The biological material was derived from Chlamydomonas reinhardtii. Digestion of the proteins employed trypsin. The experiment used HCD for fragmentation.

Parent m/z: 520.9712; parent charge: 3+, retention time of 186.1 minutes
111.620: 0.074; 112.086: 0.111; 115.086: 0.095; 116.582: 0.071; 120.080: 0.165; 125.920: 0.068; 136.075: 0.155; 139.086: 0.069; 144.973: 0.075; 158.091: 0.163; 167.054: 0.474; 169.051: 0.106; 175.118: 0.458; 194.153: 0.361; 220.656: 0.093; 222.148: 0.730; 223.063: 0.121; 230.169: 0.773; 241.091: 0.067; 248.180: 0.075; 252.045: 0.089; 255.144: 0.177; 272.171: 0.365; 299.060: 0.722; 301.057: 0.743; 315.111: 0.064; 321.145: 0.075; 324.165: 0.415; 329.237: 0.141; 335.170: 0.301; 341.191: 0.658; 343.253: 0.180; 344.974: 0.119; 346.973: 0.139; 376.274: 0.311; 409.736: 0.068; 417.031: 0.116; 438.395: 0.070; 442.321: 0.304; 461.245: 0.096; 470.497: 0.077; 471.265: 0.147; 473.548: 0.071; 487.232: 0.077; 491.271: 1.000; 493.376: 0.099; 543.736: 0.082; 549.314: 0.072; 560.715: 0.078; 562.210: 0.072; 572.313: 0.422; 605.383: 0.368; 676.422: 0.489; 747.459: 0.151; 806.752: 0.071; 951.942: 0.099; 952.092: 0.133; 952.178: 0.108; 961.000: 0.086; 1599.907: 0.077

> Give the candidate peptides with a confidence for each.
[+229.1629]-VIYAAELTAQPR
Confidence in the match: 0.99
Close rivals: n/a

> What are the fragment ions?
- 112.086: imm R-NH3
- 136.075: imm Y
- 158.091: y1-NH3
- 175.118: y1
- 230.169: cleaved tag
- 255.144: y2-NH3
- 272.171: y2
- 329.237: b1
- 442.321: b2
- 471.265: y4
- 572.313: y5
- 605.383: b3
- 676.422: b4
- 747.459: b5

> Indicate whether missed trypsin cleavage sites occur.
No missed sites.